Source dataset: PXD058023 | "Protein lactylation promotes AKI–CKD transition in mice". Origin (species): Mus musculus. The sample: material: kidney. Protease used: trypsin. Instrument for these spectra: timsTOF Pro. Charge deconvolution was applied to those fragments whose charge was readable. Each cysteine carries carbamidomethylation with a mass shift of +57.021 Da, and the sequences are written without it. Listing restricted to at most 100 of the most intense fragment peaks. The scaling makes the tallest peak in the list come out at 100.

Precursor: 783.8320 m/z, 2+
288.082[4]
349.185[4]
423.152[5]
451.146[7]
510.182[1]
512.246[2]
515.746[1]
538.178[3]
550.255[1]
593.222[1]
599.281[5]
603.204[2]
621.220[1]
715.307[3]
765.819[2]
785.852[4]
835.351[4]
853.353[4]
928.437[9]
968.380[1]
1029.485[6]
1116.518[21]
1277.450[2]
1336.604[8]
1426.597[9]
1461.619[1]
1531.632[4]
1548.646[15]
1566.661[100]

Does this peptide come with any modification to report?
Yes. Mods: hydroxyisobutyrylation on K7.

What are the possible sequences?
DDGYSTK(hib)DSYSSR
Estimated confidence: 90%

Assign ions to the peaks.
288.082 b_3+, 349.185 y_3+, 423.152 a_4+, 451.146 b_4+, 510.182 a_5+, 512.246 y_4+, 538.178 b_5+, 550.255 y_9-NH3++, 599.281 y_5+, 621.220 b_6-H2O+, 835.351 b_7-H2O+, 853.353 b_7+, 928.437 y_7+, 968.380 b_8+, 1029.485 y_8+, 1116.518 y_9+, 1336.604 y_11+, 1566.661 precursor+

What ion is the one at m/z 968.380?
That peak, m/z 968.380, is b_8+: the first 8 residues (DDGYSTKD), charge 1+.

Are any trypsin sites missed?
No missed sites.

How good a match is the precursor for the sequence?
The calculated value is m/z 783.8314, and the resulting error is +0.8 ppm.

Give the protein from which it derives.
RNA-binding motif protein, X chromosome (Rbmx, Q9WV02), residues 211 to 223 (other genes whose proteins hold it: 1).